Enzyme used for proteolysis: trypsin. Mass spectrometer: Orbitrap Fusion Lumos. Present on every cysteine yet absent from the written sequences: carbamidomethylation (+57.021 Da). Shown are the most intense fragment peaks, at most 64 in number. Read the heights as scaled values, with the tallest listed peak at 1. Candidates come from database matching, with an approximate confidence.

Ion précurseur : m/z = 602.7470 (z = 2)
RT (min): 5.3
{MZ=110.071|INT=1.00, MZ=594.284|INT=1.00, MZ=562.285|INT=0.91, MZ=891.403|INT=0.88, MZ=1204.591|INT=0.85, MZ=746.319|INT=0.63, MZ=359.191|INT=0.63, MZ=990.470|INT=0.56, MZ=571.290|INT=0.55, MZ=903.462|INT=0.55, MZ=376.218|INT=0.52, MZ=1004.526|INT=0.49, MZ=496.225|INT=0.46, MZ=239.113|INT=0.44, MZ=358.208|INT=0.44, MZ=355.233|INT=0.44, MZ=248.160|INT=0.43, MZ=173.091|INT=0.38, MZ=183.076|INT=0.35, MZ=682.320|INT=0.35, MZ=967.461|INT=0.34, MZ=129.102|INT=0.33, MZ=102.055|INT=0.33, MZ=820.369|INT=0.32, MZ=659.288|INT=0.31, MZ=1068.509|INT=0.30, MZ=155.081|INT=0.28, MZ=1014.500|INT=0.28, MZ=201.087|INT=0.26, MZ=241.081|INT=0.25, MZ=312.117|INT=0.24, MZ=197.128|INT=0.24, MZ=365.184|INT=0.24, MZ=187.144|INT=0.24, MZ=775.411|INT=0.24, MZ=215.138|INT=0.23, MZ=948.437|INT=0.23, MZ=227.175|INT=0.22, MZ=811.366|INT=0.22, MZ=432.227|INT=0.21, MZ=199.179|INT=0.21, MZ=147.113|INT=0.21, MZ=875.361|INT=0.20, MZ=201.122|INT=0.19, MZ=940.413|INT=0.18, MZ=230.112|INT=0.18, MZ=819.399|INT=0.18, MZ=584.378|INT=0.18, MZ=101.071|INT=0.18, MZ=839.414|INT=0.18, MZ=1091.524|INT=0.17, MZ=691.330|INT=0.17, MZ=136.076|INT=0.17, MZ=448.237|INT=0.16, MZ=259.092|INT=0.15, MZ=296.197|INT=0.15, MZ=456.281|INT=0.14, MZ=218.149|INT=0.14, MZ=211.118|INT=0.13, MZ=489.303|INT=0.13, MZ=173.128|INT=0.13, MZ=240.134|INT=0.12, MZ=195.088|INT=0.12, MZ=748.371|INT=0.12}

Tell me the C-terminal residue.
It is lysine (K).

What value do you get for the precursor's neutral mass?
Neutral mass = 2 × (m/z − 1.00728) = 1203.479 Da.

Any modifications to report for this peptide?
Yes. Modification(s): oxidation on M8.

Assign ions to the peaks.
  147.11 y1 +K
  218.15 y2 +A
  365.18 y3 +M[Oxidation]
  496.23 y4 +M
  659.29 y5 +Y
  746.32 y6 +S
  875.36 y7 +E
  201.09 b2 +EA
  129.10 y1-H2O
  201.12 y2-NH3
  432.23 y4-CH4SO
  682.32 y6-CH4SO
  811.37 y7-CH4SO
  183.08 b2-H2O
  312.12 b3-H2O
  102.06 a1
  173.09 a2
  136.08 Y immonium

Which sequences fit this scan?
1) EAEESYMM[Oxidation]AK	good, 95%

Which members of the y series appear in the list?
y1, y2, y3, y4, y5, y6 and y7.

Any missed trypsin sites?
None present.

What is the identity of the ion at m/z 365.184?
You are looking at y3 at m/z 365.184, which corresponds to the last 3 residues (MAK), charge 1+.

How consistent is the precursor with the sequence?
Calc. m/z 602.7467, error +0.6 ppm.